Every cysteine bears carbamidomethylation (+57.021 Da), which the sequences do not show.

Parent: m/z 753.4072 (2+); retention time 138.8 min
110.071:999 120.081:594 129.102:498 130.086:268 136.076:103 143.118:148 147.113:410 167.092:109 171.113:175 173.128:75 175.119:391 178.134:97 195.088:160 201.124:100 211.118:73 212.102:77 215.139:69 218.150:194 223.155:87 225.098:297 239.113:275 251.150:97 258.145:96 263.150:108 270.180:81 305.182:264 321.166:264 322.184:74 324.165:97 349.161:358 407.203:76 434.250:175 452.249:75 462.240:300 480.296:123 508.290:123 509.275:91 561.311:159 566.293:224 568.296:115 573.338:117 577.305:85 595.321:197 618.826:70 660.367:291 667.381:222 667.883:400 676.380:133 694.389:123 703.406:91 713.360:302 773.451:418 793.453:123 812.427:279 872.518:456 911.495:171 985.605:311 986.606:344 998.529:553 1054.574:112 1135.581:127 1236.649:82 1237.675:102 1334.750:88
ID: LGVTHSVVFGGFSAK [99%]
Error: -2.6 ppm
Backbone bonds with an ion: 13 of 14
From protein: Acetyl-coenzyme A synthetase (acs, A0ABR4RKC6)
Location: 162-176
Order not fixed by the main ion series: L1-G2
Explained peaks:
110.071 999 Imm-H
120.081 594 Imm-F
129.102 498 y_1-H2O
130.086 268 y_1-NH3
136.076 103 none
143.118 148 a_2
147.113 410 y_1
167.092 109 none
171.113 175 b_2
173.128 75 none
175.119 391 none
178.134 97 none
195.088 160 none
201.124 100 y_2-NH3
211.118 73 internal TH-CO
212.102 77 none
215.139 69 none
218.150 194 y_2
223.155 87 none
225.098 297 internal HS
239.113 275 internal TH
251.150 97 none
258.145 96 internal GVT
263.150 108 none
270.180 81 b_3
305.182 264 y_3
321.166 264 none
322.184 74 none
324.165 97 internal HSV
349.161 358 none
407.203 76 none
434.250 175 none
452.249 75 y_4
462.240 300 none
480.296 123 a_5
508.290 123 b_5
509.275 91 y_5
561.311 159 none
566.293 224 y_6
568.296 115 y_11^2+
573.338 117 none
577.305 85 b_6-H2O
595.321 197 b_6
618.826 70 y_12^2+
660.367 291 none
667.381 222 none
667.883 400 none
676.380 133 b_7-H2O
694.389 123 b_7
703.406 91 none
713.360 302 y_7
773.451 418 none
793.453 123 b_8
812.427 279 y_8
872.518 456 none
911.495 171 y_9
985.605 311 none
986.606 344 none
998.529 553 y_10
1054.574 112 b_11
1135.581 127 y_11
1236.649 82 y_12
1237.675 102 none
1334.750 88 none
Probable second peptide in the scan: VAPGGHLVLSGVLER, charge 2, m/z 752.43; its peaks: y_1 175.119, y_5 573.338, y_6 660.367, y_7 773.451, y_8 872.518, y_9 985.605

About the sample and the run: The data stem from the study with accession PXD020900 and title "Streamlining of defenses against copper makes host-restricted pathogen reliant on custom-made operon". The sample analysed here came from Bordetella bronchiseptica. The sample: material: cells; medium: Stainer-Scholte medium. The peptides come from proteins digested with trypsin. Measurements were performed with Q Exactive as the instrument.